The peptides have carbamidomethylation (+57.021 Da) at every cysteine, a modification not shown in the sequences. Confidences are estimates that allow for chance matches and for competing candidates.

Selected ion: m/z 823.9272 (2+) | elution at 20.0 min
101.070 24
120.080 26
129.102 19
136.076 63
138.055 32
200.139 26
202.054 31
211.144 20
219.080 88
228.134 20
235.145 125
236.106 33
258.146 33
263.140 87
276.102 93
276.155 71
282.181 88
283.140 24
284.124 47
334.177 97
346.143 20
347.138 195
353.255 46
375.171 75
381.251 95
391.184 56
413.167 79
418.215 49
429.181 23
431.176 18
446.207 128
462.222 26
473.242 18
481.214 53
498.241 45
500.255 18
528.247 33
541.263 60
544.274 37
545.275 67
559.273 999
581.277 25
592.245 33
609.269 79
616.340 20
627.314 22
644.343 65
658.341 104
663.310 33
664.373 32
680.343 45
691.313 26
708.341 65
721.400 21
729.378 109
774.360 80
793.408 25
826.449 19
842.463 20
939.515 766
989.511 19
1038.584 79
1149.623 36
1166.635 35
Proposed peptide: YVAM[Oxidation]QVPIAVPADEK - 99%
PTMs: oxidation on M4
Molecular formula: C74H119N17O23S
Monoisotopic mass: 1645.8385 Da
Bond coverage: 12 of 14
Protein match: Isoform 3 of Calcium-binding tyrosine phosphorylation-regulated protein (CABYR, O75952-3)
Location: 290-304
Organism: Homo sapiens
Precursor neutral mass: 1645.840 Da
Order not fixed by the main ion series: Y1-V2, E14-K15
Identified fragments: 101.070 = immonium Q, 129.102 = y1-H2O, 136.076 = immonium Y, 200.139 = internal QV-CO, 211.144 = internal PI, 219.080 = internal AM[Oxidation], 228.134 = internal QV, 235.145 = a2, 258.146 = y2-H2O, 263.140 = b2, 276.102 = internal M[Oxidation]Q, 276.155 = y2, 282.181 = internal PIA, 284.124 = internal PAD, 334.177 = b3, 347.138 = internal AM[Oxidation]Q, 375.171 = internal M[Oxidation]QV, 381.251 = internal VPIA, 391.184 = y3, 413.167 = internal PADE, 446.207 = internal VAM[Oxidation]Q, 462.222 = y4, 481.214 = b4, 541.263 = y5-H2O, 545.275 = b5-CH4SO, 559.273 = y5, 581.277 = a5, 592.245 = b5-NH3, 609.269 = b5, 644.343 = b6-CH4SO, 658.341 = y6, 680.343 = a6, 691.313 = b6-NH3, 708.341 = b6, 729.378 = y7, 842.463 = y8, 939.515 = y9, 989.511 = b9, 1038.584 = y10, 1149.623 = y11-NH3, 1166.635 = y11

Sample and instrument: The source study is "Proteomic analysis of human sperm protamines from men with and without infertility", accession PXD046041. Taxonomy: Homo sapiens. Conditions of this sample: material: sperm; extract: acid-extracted protamines, gel bands of protamine 1 and 2. Digestion was done with trypsin. Data acquired on Orbitrap Fusion Lumos.